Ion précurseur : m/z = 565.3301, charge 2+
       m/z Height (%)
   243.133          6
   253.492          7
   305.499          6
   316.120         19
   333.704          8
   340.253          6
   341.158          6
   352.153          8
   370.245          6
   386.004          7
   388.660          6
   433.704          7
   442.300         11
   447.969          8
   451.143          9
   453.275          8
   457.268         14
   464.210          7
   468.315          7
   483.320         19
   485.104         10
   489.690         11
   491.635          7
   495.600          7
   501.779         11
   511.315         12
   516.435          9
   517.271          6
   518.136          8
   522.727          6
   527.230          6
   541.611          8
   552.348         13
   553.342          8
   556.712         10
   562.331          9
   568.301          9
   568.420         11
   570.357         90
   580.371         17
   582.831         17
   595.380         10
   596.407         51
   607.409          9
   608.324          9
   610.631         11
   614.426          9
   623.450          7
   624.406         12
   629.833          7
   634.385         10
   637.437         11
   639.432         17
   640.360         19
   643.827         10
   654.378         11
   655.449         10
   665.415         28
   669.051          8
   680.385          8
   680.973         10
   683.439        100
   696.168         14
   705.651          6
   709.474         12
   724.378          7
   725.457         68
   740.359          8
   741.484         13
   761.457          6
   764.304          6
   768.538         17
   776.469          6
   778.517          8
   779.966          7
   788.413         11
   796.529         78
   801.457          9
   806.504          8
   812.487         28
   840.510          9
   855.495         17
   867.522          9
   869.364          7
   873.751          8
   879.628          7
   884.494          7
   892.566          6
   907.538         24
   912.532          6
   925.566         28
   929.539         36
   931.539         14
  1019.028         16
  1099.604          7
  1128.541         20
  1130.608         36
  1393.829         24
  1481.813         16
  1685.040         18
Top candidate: SIKQILLEW
Conf.: 0.99
PTMs: none; Molecular formula: C54H88N12O14; Precursor error: -7.6 ppm; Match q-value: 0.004; Order taken from the database: S1-I2, K3-Q4
Peaks accounted for:
- 340.253: int(ILL)
- 370.245: int(IKQ)
- 457.268: b4
- 468.315: int(QILL)
- 483.320: int(IKQI)
- 552.348: b5-H2O
- 553.342: b5-H2O iso1
- 570.357: b5
- 655.449: a6
- 683.439: b6
- 768.538: a7
- 778.517: b7-H2O
- 796.529: b7
- 925.566: b8
- 929.539: y7

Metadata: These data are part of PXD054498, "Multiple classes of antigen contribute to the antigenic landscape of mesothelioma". Origin (species): Homo sapiens. Sample conditions: material: pleural effusion cells; clinical group: epithelioid malignant pleural mesothelioma; extract: HLA class I peptides (W6/32 immunoprecipitation). Protease: none. Instrument of acquisition: Bruker Daltonics timsTOF series.